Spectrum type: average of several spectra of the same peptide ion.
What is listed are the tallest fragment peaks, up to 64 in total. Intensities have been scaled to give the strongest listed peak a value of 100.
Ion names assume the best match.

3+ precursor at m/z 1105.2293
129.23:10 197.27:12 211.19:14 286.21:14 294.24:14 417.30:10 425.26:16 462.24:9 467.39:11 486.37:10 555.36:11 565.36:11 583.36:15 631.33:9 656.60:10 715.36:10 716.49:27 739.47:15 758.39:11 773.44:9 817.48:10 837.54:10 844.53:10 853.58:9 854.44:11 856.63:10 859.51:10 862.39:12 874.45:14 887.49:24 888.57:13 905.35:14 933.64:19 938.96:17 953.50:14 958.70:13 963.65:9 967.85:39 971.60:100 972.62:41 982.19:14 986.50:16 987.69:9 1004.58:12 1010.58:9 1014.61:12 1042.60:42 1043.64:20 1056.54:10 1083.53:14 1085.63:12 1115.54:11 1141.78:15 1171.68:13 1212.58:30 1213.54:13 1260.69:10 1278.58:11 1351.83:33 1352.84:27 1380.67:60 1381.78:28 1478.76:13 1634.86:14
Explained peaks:
716.49: y8
817.48: y9
874.45: y10
971.60: y11
486.37: y11²⁺
1042.60: y12
1141.78: y13
1351.83: y15
967.85: y21²⁺
758.39: b7
887.49: b8
1083.53: b10
1212.58: b11
1380.67: b13
739.47: b14²⁺
837.54: b16²⁺
982.19: b19²⁺
129.23: y1-H2O
953.50: y11-H2O
958.70: y21-H2O²⁺
211.19: b2-NH3
888.57: b8 isotope
972.62: y11 isotope
1043.64: y12 isotope
1213.54: b11 isotope
1352.84: y15 isotope
1381.78: b13 isotope
Peptide: ARSEGEQEPVEPAPPVMASPLVAPGTPSGGASLK
Reliability: 90%
Modified residues: none | Calculated monoisotopic mass: 3312.6660 Da | Backbone bonds with an ion: 14 of 33

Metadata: In terms of species, the sample is from Zea mays. The fragments were produced by HCD. Fragments were measured at unit resolution, so match them within 0.5 m/z.